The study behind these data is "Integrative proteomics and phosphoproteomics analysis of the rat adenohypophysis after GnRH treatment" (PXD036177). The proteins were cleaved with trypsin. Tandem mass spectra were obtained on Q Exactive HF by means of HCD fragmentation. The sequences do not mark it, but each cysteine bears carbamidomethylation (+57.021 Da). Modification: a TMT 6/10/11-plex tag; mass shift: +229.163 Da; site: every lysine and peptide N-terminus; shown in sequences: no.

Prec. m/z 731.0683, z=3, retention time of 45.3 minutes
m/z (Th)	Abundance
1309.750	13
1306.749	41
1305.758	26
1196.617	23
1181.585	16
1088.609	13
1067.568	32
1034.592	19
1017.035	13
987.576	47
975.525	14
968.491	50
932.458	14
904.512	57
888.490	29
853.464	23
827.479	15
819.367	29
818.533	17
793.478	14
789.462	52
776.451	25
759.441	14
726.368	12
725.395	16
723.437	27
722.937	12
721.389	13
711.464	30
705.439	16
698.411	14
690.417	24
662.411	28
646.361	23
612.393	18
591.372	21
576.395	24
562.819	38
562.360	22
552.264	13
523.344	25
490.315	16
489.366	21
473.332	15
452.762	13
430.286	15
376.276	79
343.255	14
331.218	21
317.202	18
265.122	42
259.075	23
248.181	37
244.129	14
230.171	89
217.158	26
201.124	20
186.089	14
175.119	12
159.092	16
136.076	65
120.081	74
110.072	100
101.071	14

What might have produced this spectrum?
TPALVFEHVN[Deamidated]NTDFK, probability 95%

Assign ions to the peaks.
y1 +K: 376.276
y2 +F: 523.344
y5 +NTD: 853.464
y6 +N[Deamidated]: 968.491
y7 +V: 1067.568
b1 +T: 331.218
b4 +PAL: 612.393
b5 +V: 711.464
b7 +FE: 987.576
b8 2+ +H: 562.819
p-NH3 3+: 725.395
Imm-H: 110.072
Imm-F: 120.081
whole tag: 230.171